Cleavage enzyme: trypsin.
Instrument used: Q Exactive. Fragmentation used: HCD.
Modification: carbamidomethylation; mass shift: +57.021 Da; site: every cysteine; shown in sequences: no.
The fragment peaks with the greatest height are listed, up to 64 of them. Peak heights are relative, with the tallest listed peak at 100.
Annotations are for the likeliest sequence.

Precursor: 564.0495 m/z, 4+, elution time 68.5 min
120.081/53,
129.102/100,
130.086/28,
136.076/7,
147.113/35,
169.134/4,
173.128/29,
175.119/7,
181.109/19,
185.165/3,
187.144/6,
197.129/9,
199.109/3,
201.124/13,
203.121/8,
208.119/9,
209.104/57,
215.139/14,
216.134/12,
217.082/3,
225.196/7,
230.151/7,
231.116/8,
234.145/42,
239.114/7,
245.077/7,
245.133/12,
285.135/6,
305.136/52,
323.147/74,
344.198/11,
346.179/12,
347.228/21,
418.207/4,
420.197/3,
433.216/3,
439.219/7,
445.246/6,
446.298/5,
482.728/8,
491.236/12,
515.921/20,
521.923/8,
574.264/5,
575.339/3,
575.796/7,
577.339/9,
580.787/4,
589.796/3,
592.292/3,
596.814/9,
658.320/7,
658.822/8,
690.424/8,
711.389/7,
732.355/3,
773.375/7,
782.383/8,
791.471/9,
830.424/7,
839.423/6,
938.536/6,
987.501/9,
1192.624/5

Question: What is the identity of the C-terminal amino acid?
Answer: That is lysine (K).

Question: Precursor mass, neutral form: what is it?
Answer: 2252.169 Da, found by subtracting 1.00728 from the m/z and multiplying the difference by 4.

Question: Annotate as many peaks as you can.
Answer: 147.11 (y1), 234.15 (y2), 347.23 (y3), 446.30 (y4), 577.34 (y5), 690.42 (y6), 791.47 (y7), 938.54 (y8), 209.10 (b2), 323.15 (b3), 420.20 (b4), 491.24 (b5), 418.21 (b8^2), 482.73 (b9^2), 589.80 (b11^2), 658.32 (b12^2), 439.22 (b12^3), 782.38 (b14^2), 521.92 (b14^3), 129.10 (y1-H2O), 130.09 (y1-NH3), 216.13 (y2-H2O), 215.14 (y4-NH3^2), 305.14 (b3-H2O), 580.79 (b11-H2O^2), 773.38 (b14-H2O^2), 181.11 (a2), 173.13 (internal LS-CO), 201.12 (internal LS), 203.12 (internal MV-CO), 217.08 (internal DE-CO), 230.15 (internal TK), 231.12 (internal MV), 239.11 (internal TH), 245.08 (internal DE), 245.13 (internal IM), 285.14 (internal HF), 344.20 (internal IMV), 346.18 (internal TIM), 445.25 (internal TIMV), 120.08 (F immonium), 658.82 (b12^2+i)

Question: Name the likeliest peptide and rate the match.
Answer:
  HANPATKDEITHFTIMVLSK (confidence 99%)